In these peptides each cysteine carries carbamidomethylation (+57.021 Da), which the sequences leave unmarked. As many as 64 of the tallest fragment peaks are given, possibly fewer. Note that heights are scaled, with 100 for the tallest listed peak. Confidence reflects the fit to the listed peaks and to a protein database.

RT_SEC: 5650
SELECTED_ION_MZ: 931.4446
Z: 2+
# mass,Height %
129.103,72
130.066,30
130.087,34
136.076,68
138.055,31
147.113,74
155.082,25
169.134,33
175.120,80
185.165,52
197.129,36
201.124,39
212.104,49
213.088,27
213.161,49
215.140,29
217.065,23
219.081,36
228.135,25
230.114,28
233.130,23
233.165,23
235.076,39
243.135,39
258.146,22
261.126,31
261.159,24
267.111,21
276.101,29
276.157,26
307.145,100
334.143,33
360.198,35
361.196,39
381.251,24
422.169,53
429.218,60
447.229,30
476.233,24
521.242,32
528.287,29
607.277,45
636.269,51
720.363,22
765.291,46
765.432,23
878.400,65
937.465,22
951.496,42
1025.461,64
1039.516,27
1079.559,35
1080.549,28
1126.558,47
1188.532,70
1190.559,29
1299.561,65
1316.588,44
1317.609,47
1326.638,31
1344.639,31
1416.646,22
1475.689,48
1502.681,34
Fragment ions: 307.145 -> y2; 147.113 -> y1; 129.103 -> y1-H2O; 1188.532 -> y9; 136.076 -> immonium Y; 1299.561 -> y10-NH3; 878.400 -> y7; 1025.461 -> y8; 429.218 -> b4-H2O; 422.169 -> y3; 185.165 -> a2; 636.269 -> y5; 213.161 -> b2; 1316.588 -> y10; 235.076 -> internal M[+15.9949]S; 243.135 -> internal LE; 360.198 -> b3; 1079.559 -> b9-H2O; 130.087 -> y1-NH3; 1502.681 -> y12; 334.143 -> internal M[+15.9949]SV; 521.242 -> y4; 261.126 -> internal LM[+15.9949]; 447.229 -> b4; 528.287 -> b5-H2O; 215.140 -> internal LE-CO; 1080.549 -> b9-NH3; 228.135 -> internal VQ; 261.159 -> internal FL; 217.065 -> internal M[+15.9949]S-H2O; 233.165 -> internal FL-CO
Match: VLM[+15.9949]SVQYFLEDVDCK - fairly high
PTMs: oxidation on M3
Chemical formula: C82H128N18O27S2
Monoisotopic mass: 1860.8638 Da
Precursor error: +5.8 ppm
Share of listed intensity explained: 56%
Backbone bonds with an ion: 12 of 14
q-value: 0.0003
Protein match: Protein kinase C delta type (PRKCD, Q05655)
Neutral mass: 1860.875 Da
Order taken from the database: V1-L2, L9-E10

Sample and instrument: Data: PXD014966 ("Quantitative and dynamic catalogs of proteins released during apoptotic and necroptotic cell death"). In terms of species, the sample is from Homo sapiens. Sample conditions: time: 7 h; method: label-free. Cleaved with trypsin. The fragmentation method was HCD.